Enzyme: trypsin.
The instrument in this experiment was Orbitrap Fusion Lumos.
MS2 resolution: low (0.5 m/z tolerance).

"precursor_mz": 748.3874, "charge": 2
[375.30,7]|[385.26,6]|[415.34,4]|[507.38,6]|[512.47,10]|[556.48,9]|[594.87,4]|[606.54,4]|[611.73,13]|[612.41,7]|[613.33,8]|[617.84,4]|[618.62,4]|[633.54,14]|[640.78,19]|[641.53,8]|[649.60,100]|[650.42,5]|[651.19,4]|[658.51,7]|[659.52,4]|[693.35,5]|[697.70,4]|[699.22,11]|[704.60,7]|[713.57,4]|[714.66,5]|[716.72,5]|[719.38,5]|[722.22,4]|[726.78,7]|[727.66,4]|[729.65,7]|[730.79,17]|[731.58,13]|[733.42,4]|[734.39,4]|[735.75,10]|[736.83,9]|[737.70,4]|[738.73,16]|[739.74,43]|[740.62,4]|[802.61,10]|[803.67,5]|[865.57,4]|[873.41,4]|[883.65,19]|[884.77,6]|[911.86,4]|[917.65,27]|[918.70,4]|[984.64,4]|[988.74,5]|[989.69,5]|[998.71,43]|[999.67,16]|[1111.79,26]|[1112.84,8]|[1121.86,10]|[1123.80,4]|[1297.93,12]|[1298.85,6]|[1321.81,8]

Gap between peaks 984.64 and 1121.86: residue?
The residue mass of histidine (H) is 137.06, which matches the gap of 137.22.

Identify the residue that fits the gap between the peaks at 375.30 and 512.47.
The gap equals 137.17 and corresponds to histidine (H), which has a residue mass of 137.06.

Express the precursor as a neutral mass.
Using (m/z − 1.00728) × 2, the mass is 1494.760 Da.

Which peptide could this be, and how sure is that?
VVWLDENQHSLR
Confidence: near certain
Next best: none in contention

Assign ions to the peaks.
649.60	y_10++
998.71	y_8+
739.74	precursor-H2O++
1111.79	y_9+
883.65	y_7+
640.78	y_5+ or y_10-H2O++
999.67	y_8+ 13C
1297.93	y_10+
699.22	y_11++
512.47	y_4+
1121.86	b_9+
556.48	y_9++
1112.84	y_9+ 13C
1321.81	b_11+
375.30	y_3+
884.77	y_7+ 13C
1298.85	y_10+ 13C
984.64	b_8+
865.57	y_7-H2O+

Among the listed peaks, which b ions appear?
b8, b9 and b11.

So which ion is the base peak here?
m/z: 649.60 | Ion: y_10++ | Description: the last 10 residues (WLDENQHSLR), charge 2+

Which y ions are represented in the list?
y3, y4, y7, y8, y9, y10 and y11.

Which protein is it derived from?
Beta-fructofuranosidase (SELMODRAFT_161653, D8T759), residues 363 to 374 (not unique: other genes encoding it, 1).